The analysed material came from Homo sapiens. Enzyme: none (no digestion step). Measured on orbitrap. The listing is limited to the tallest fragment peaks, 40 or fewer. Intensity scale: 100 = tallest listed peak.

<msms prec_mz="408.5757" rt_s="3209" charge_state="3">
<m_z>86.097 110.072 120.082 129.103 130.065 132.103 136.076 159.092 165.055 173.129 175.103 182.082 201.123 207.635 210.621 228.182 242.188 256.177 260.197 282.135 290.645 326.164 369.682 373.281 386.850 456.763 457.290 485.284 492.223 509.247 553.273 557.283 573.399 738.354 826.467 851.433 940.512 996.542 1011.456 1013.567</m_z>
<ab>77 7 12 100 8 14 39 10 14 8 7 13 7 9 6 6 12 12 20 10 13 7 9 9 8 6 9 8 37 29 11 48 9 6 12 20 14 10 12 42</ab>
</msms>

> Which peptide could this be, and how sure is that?
KQHDAASLLKL - near certain

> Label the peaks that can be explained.
| m/z | ion |
|---|---|
| 132.103 | y1 |
| 260.197 | y2 |
| 373.281 | y3 |
| 573.399 | y5 |
| 509.247 | b4 |
| 290.645 | b5(2+) |
| 326.164 | b6(2+) |
| 738.354 | b7 |
| 369.682 | b7(2+) |
| 851.433 | b8 |
| 242.188 | y2-18 |
| 492.223 | b4-17 |
| 282.135 | b5-17(2+) |
| 86.097 | L/I immonium |
| 110.072 | H immonium |
Another precursor seems to contribute: RVWDIRNTY, charge 3, m/z 408.22; its peaks: y1 182.082, b2 256.177, y4 553.273, b4 557.283, b6 826.467, b7 940.512